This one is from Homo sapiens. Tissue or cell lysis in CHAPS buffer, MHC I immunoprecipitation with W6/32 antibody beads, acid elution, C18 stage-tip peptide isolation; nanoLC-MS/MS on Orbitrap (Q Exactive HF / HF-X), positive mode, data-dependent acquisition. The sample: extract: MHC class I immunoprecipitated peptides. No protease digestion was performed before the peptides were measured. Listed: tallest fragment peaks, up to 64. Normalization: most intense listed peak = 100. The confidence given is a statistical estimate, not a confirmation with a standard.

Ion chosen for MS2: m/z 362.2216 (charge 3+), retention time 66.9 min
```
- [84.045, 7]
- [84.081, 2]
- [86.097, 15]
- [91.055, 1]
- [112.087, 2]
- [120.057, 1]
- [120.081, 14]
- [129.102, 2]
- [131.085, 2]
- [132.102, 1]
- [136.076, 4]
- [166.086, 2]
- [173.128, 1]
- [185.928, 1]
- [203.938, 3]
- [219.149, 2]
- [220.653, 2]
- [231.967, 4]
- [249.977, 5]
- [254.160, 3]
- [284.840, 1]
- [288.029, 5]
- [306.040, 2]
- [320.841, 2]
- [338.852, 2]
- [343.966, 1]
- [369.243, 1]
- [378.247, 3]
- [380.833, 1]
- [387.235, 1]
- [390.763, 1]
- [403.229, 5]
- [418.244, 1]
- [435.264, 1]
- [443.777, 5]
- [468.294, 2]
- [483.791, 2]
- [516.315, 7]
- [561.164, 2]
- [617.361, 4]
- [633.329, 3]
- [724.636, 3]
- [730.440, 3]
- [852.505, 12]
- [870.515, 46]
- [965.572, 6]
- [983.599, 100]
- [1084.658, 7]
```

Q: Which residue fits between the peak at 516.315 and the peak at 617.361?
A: Between the peaks lies a gap of 101.046, matching threonine (T), for which the residue mass is 101.048.

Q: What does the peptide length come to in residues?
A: Number of residues: 9.

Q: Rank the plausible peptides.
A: TPRLTLRDL, probability 99%

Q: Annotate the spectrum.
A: 86.10 imm L/I; 112.09 imm R-NH3; 132.10 y1; 254.16 internal PR; 403.23 y3; 435.26 y7-NH3++; 443.78 y7++; 468.29 b4; 483.79 y8-NH3++; 516.32 y4; 617.36 y5; 730.44 y6; 983.60 y8